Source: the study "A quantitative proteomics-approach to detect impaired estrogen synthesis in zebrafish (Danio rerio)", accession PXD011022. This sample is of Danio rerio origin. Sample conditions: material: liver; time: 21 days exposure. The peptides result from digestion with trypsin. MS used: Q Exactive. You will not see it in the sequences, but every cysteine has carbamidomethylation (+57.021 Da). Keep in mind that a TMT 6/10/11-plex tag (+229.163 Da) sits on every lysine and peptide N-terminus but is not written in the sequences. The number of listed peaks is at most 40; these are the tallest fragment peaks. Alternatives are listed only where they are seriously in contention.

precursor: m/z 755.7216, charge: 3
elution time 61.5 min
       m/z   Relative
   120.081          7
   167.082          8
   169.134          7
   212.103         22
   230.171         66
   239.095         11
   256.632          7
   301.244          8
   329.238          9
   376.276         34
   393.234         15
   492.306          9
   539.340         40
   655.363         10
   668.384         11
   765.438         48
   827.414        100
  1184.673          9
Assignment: YVYGDVPNTFDPEYK, probability 90%
Modified residues: only the fixed ones
Theoretical neutral mass: 2264.1407 Da
Precursor mass error: +1.0 ppm
Intensity explained: 86%
Bonds covered: 8 of 14
Protein match: Cytochrome c oxidase subunit 4 (cox4i1, Q6TNV0)
Position in protein: 124-138
Protein's organism: Danio rerio
What each peak is: F immonium at 120.08, internal-PN at 212.10, whole tag at 230.17, y1 at 376.28, b1 at 393.23, b2 at 492.31, y2 at 539.34, b3 at 655.36, y3 at 668.38, y4 at 765.44, b5 at 827.41